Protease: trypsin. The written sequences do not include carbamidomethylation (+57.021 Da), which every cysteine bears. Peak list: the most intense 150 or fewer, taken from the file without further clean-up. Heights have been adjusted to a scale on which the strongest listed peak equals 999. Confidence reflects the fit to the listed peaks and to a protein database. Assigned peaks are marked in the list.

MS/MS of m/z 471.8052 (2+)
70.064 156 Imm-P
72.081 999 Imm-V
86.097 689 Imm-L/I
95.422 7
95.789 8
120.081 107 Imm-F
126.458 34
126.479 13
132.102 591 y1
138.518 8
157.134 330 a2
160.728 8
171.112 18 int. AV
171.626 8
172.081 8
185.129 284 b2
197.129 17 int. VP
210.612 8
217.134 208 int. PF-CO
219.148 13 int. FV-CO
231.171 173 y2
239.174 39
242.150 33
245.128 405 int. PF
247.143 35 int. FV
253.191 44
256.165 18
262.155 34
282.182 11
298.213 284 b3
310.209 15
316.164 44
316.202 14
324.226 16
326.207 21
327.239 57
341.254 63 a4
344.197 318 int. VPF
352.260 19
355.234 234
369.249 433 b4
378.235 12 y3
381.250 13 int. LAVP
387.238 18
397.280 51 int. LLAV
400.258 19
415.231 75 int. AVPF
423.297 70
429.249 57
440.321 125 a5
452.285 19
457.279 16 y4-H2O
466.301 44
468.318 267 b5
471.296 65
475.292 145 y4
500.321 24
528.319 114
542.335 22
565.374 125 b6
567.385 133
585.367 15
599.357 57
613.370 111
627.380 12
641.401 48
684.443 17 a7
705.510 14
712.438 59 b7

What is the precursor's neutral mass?
Subtract 1.00728 from the m/z and multiply the result by 2: 941.596 Da.

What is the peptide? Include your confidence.
ALLAVPFVL
Posterior probability: 0.99